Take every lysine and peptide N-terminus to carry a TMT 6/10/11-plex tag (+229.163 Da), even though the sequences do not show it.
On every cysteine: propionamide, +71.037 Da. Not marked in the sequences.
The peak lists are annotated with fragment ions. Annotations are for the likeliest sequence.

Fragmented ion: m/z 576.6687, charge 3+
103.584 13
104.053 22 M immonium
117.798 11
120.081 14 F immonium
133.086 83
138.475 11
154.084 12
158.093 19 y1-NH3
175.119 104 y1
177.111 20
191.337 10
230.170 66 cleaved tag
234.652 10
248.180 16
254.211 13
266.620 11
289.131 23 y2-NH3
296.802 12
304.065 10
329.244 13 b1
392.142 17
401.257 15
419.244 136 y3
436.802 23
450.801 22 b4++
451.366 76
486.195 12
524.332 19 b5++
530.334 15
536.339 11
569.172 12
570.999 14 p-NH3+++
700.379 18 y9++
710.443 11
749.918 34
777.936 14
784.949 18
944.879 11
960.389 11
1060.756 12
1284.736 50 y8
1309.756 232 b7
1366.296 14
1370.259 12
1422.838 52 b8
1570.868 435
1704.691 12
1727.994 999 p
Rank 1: VDKVFFDLMR 99%
Backbone bonds with an ion: 7 of 9; Measured neutral mass: 1726.984 Da; Residues whose order the peaks leave open: K3-V4, F6-D7

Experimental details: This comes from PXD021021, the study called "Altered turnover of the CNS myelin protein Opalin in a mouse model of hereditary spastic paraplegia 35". The origin of the sample is Mus musculus. Recorded for this sample: material: brain myelin; mixed conditions: wild type and FA2H knockout at 6, 13 and 17 months. For digestion, trypsin was used. Spectra were acquired on LTQ Orbitrap Velos. These are deconvoluted peaks, so an ion of higher charge, the precursor included, can appear at its 1+ m/z.